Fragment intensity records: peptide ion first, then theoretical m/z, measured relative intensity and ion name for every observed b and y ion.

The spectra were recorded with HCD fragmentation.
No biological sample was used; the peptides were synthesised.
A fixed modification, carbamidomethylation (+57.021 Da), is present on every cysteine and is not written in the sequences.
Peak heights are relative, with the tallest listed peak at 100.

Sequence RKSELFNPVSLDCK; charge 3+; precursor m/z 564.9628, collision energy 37
147.1128; I=9 "y1"
186.6213; I=1 "b3(2+)"
251.1426; I=1 "b4(2+)"
268.1309; I=1 "y4(2+)"
285.2033; I=1 "b2"
307.1435; I=100 "y2"
307.6847; I=5 "b5(2+)"
381.2189; I=5 "b6(2+)"
409.7075; I=15 "y7(2+)"
422.1704; I=36 "y3"
438.2403; I=7 "b7(2+)"
466.7289; I=1 "y8(2+)"
486.7667; I=13 "b8(2+)"
501.2780; I=20 "b4"
535.2545; I=13 "y4"
614.3621; I=16 "b5"
622.2865; I=70 "y5"
721.3549; I=16 "y6"
761.4304; I=14 "b6"
818.4077; I=36 "y7"
875.4734; I=28 "b7"
932.4506; I=3 "y8"
1071.5946; I=1 "b9"
1079.5190; I=1 "y9"

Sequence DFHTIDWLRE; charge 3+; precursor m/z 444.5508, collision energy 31
148.0604; I=2 "y1"
209.1264; I=2 "y3(2+)"
251.1082; I=1 "b4(2+)"
263.1026; I=1 "b2"
302.1661; I=3 "y4(2+)"
304.1616; I=40 "y2"
359.6796; I=1 "y5(2+)"
365.1638; I=1 "b6(2+)"
400.1616; I=27 "b3"
417.2456; I=100 "y3"
501.2092; I=24 "b4"
535.2749; I=2 "y8(2+)"
592.7960; I=1 "b9(2+)"
603.3250; I=61 "y4"
608.8091; I=1 "y9(2+)"
614.2933; I=7 "b5"
718.3519; I=27 "y5"
729.3203; I=17 "b6"
831.4359; I=1 "y6"
932.4836; I=3 "y7"

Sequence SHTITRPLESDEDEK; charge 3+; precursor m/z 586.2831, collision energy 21
147.1128; I=3 "y1"
225.0982; I=50 "b2"
276.1554; I=36 "y2"
326.1459; I=8 "b3"
348.6930; I=3 "b6(2+)"
391.1823; I=1 "y3"
439.2299; I=1 "b4"
453.7614; I=1 "b8(2+)"
518.2827; I=2 "b9(2+)"
520.2249; I=4 "y4"
609.2858; I=3 "y10(2+)"
619.3122; I=7 "b11(2+)"
659.8097; I=8 "y11(2+)"
683.8335; I=2 "b12(2+)"
696.3787; I=2 "b6"
716.3517; I=19 "y12(2+)"
741.3470; I=64 "b13(2+)"
766.8755; I=100 "y13(2+)"
805.8683; I=7 "b14(2+)"
1061.4634; I=1 "y9"

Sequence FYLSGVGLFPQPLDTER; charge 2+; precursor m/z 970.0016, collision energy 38
175.1190; I=21 "y1"
304.1616; I=6 "y2"
311.1390; I=33 "b2"
405.2092; I=55 "y3"
424.2231; I=4 "b3"
511.2551; I=1 "b4"
520.2361; I=9 "y4"
568.2766; I=2 "b5"
633.3203; I=1 "y5"
667.3450; I=1 "b6"
724.3665; I=2 "b7"
730.3730; I=34 "y6"
858.4316; I=3 "y7"
955.4843; I=100 "y8"
1102.5527; I=36 "y9"
1215.6368; I=11 "y10"
1272.6583; I=49 "y11"
1371.7267; I=7 "y12"
1428.7482; I=10 "y13"
1515.7802; I=10 "y14"
1628.8643; I=2 "y15"

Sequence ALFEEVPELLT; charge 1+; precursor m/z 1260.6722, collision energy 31
332.1969; I=17 "b3"
346.2336; I=8 "y3"
461.2395; I=33 "b4"
572.3290; I=100 "y5"
590.2820; I=62 "b5"
671.3974; I=10 "y6"
689.3505; I=23 "b6"
929.4826; I=11 "y8"
1028.5299; I=16 "b9"

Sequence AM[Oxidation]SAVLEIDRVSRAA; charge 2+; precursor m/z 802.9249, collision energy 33
161.0921; I=3 "y2"
219.0798; I=5 "b2"
306.1118; I=3 "b3"
377.1489; I=8 "b4"
404.2252; I=3 "y4"
444.2565; I=9 "y8(2+)"
476.2173; I=5 "b5"
503.2936; I=4 "y5"
565.3198; I=4 "y10(2+)"
650.3726; I=9 "y12(2+)"
659.3947; I=31 "y6"
693.8886; I=18 "y13(2+)"
722.8824; I=6 "b13(2+)"
758.4011; I=18 "b14(2+)"
767.4063; I=100 "y14(2+)"
887.5057; I=4 "y8"